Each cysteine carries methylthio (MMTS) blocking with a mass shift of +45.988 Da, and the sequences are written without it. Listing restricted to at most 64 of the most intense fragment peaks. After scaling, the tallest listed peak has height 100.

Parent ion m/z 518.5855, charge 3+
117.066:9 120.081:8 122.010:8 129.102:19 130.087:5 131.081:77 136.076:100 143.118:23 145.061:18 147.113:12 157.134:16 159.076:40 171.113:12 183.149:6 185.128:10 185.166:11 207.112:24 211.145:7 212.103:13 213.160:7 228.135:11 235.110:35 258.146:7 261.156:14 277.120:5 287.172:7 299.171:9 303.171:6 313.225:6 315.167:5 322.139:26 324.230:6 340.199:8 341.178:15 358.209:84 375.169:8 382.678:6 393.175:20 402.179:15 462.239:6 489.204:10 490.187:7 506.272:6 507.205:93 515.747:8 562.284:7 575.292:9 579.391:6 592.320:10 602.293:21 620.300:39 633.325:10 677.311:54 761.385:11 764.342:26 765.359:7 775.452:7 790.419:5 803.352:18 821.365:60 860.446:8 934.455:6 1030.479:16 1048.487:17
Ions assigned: 147.113 -> y_1 | 261.156 -> y_2 | 131.081 -> y_2++ | 358.209 -> y_3 | 507.205 -> y_4 | 677.311 -> y_6 | 764.342 -> y_7 | 382.678 -> y_7++ | 821.365 -> y_8 | 1048.487 -> y_11 | 159.076 -> b_2 | 322.139 -> b_3 | 393.175 -> b_4 | 620.300 -> b_7 | 934.455 -> b_11 | 129.102 -> y_1-H2O | 130.087 -> y_1-NH3 | 340.199 -> y_3-H2O | 341.178 -> y_3-NH3 | 803.352 -> y_8-H2O | 402.179 -> y_8-H2O++ | 1030.479 -> y_11-H2O | 515.747 -> y_11-H2O++ | 375.169 -> b_4-H2O | 602.293 -> b_7-H2O | 117.066 -> internal GS-CO | 143.118 -> internal LG-CO | 145.061 -> internal GS | 157.134 -> internal AL-CO | 171.113 -> internal LG | 185.128 -> internal AL | 207.112 -> internal AY-CO | 212.103 -> internal PN | 228.135 -> internal LGG | 235.110 -> internal AY | 258.146 -> internal LGS | 299.171 -> internal ALGG | 315.167 -> internal GLGS | 136.076 -> immonium Y
Interpretation: SAYALGGLGSGICPNK (confidence 0.99)
Modified residues: only the fixed ones | Chemical formula: C66H108N18O21S2 | Error: -2.0 ppm | Bonds covered: 13 of 15 | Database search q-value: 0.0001 | Protein's organism: Rattus norvegicus | Observed mass: 1552.735 Da | Residues the ladder does not order: S1-A2

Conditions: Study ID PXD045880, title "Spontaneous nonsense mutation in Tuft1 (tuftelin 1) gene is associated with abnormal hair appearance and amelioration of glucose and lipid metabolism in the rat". This one is from Rattus norvegicus. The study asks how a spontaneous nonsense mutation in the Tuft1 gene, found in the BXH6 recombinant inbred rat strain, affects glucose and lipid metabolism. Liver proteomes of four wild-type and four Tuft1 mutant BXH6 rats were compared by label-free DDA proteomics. Sample conditions: strain: BXH6 recombinant inbred; material: liver; genotype: Tuft1 nonsense mutant. Enzyme used for proteolysis: trypsin. The mass spectrometer used was Orbitrap Exploris 480, with HCD as the fragmentation method.